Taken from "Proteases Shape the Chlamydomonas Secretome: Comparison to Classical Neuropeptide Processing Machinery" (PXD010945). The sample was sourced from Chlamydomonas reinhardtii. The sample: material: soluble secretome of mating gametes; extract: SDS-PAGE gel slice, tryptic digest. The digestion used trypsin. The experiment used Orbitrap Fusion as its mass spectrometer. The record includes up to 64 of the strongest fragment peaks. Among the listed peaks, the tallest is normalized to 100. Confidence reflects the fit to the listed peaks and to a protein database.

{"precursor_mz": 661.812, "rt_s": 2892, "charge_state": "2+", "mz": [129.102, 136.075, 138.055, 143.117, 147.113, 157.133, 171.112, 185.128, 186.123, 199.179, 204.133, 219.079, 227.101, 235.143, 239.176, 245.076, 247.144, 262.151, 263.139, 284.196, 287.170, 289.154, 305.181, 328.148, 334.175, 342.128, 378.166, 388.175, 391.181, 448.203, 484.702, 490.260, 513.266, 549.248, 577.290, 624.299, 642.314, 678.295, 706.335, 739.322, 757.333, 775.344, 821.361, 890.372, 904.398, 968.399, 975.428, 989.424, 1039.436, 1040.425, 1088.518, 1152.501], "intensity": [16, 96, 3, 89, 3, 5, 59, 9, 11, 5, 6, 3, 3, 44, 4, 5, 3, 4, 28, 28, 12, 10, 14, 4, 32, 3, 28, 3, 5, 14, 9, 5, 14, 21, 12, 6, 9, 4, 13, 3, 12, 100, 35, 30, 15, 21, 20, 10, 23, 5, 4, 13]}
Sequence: no confident match